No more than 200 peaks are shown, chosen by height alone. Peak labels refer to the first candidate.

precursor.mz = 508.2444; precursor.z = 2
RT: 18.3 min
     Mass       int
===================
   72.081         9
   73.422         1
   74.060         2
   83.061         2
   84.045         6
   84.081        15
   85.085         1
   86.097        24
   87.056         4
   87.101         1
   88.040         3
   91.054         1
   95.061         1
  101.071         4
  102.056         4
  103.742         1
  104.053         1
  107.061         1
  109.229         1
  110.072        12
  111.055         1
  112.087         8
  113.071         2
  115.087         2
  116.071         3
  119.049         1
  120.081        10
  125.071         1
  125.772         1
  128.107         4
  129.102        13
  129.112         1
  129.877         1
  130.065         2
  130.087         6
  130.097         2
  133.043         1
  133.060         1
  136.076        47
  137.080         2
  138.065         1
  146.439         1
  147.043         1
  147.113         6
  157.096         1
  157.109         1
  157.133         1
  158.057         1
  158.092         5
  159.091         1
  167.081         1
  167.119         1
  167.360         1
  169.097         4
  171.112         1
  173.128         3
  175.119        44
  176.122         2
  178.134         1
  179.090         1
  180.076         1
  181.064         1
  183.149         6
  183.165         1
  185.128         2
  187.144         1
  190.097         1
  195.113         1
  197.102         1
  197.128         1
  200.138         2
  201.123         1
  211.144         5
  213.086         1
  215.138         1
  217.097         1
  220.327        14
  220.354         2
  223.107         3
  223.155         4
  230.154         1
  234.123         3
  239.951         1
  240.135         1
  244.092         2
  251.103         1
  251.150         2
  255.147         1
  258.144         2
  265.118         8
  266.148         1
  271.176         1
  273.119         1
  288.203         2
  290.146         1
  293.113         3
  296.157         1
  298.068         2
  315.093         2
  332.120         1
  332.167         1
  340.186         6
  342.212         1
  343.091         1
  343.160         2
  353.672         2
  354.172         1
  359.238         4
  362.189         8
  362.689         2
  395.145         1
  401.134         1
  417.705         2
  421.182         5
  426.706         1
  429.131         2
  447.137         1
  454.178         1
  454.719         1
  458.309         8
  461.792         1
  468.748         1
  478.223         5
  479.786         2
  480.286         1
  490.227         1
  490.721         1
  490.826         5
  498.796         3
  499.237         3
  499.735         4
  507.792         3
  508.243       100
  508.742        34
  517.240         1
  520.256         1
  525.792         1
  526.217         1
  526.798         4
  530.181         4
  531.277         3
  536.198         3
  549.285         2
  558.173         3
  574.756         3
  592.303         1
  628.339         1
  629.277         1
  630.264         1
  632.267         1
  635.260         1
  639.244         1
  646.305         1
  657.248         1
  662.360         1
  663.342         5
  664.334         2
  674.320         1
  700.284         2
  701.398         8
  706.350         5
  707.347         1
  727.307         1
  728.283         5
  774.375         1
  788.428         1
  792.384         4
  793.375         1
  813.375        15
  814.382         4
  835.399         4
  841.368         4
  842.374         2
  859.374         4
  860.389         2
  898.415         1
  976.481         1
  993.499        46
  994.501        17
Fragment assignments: y1 = 175.12, y2 = 288.20, y3 = 359.24, y4 = 458.31, y6 = 701.40, y7^2 = 426.71, b2 = 315.09, b3 = 429.13, b4 = 558.17, b5 = 657.25, b6 = 728.28, b7 = 841.37, y1-H2O = 157.11, y1-NH3 = 158.09, y2-NH3 = 271.18, y3-NH3 = 342.21, y7-NH3 = 835.40, y7-H2O^2 = 417.71, b5-H2O = 639.24, a3 = 401.13, a4 = 530.18, a6 = 700.28, a7 = 813.38, precursor-H2O^2 = 499.24, precursor-NH3^2 = 499.74, precursor^2 = 508.24, int(NEV) = 343.16, imm. V = 72.08, imm. E-H2O = 84.05, imm. L/I = 86.10, imm. N = 87.06, imm. E = 102.06, imm. R-NH3 = 112.09, imm. R = 129.11, imm. Y = 136.08, imm. L/I+i = 87.10, imm. Y+i = 137.08, y1+i = 176.12, precursor^2+i = 508.74, a7+i = 814.38, b7+i = 842.37
Call: YENEVALR + a sodium ion in place of a proton (+21.982 Da) (site open) (confidence 0.90)
Organism: Homo sapiens | Measured neutral mass: 1014.474 Da

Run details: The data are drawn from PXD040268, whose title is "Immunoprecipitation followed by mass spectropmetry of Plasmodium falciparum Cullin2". Organism of origin: Plasmodium falciparum 3D7. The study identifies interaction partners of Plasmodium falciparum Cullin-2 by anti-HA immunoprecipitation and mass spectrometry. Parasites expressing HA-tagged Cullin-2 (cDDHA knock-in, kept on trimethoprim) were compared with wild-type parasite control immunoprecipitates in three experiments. Digestion was done with trypsin. The mass spectrometer used was Q Exactive HF, with HCD as the fragmentation method.